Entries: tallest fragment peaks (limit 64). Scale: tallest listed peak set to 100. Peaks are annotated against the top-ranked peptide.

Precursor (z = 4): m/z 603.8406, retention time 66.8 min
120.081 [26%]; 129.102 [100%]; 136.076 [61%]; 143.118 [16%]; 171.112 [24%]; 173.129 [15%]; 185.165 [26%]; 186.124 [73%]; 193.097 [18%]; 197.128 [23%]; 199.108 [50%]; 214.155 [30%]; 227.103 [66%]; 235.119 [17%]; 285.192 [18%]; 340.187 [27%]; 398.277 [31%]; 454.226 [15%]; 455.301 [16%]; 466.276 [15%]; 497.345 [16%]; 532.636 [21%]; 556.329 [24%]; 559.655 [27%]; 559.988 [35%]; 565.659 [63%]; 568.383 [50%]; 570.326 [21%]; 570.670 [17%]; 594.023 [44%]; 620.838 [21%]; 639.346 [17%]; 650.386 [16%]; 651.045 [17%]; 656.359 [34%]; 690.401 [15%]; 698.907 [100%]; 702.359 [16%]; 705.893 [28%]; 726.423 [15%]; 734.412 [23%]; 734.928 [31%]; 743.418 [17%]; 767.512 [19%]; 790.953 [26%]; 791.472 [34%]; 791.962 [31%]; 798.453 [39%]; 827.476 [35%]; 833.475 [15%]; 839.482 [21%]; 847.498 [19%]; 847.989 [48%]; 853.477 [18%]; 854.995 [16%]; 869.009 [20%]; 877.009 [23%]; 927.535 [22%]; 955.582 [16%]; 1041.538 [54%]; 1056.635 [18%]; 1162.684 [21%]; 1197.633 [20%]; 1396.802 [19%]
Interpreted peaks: 1162.684 -> y10; 650.386 -> y11++; 1396.802 -> y12; 698.907 -> y12++; 466.276 -> y12+++; 791.962 -> y14++; 827.476 -> y15++; 877.009 -> y16++; 927.535 -> y17++; 651.045 -> y18+++; 690.401 -> y12-NH3++; 214.155 -> a2; 136.076 -> immonium Y
Interpretation: QIGYPTVASVPHSIINGYKRVL [0.90]
Modified residues: none; Matched intensity: 22%; Bond coverage: 8 of 21; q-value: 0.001; From protein: Large ribosomal subunit protein uL10 (RPLP0, P05388); Species: Homo sapiens; Measured neutral mass: 2411.333 Da

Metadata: The study covers Escherichia coli and Homo sapiens. Sample details: strain: A549; material: cells. The peptides were not produced by a protease digestion step. Fragmentation was carried out by HCD, with Orbitrap Exploris 480 as the instrument.